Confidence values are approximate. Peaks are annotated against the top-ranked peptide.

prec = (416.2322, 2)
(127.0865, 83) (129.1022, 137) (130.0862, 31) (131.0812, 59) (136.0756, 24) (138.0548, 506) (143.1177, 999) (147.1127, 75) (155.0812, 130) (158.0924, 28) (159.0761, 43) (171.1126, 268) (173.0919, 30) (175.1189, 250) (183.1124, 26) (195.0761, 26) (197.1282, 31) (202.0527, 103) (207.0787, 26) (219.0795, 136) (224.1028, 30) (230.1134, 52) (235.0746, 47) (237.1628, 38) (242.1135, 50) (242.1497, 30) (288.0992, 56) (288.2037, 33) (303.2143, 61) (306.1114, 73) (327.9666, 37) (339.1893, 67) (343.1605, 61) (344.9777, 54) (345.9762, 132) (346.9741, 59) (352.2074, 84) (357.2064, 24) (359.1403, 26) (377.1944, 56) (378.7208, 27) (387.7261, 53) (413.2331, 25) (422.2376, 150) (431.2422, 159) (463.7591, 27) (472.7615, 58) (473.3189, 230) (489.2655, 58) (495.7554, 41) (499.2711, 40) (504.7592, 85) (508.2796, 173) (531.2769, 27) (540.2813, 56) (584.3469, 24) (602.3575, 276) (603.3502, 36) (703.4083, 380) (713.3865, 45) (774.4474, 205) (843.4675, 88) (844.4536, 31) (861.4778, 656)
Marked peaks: 147.11 -> y1; 489.27 -> y4; 602.36 -> y5; 230.11 -> b2; 129.10 -> y1-H2O; 130.09 -> y1-NH3; 357.21 -> y3-NH3; 584.35 -> y5-H2O; 713.39 -> y6-NH3
Top hit: TQIDNIK
Posterior probability: 0.80
Other contenders: none
Neutral mass: 830.450 Da
Likely co-fragmented peptide: AVAM[Oxidation]SATEGLKR [z=3] - 171.11 -> b2; 175.12 -> y1; 242.15 -> b3; 303.21 -> y2; 473.32 -> y4; 703.41 -> y6; 774.45 -> y7; 861.48 -> y8

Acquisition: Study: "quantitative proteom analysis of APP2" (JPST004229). The biological source of the sample is Arabidopsis thaliana. The digest was prepared with trypsin. Instrument = Orbitrap Exploris 480; fragmentation = HCD.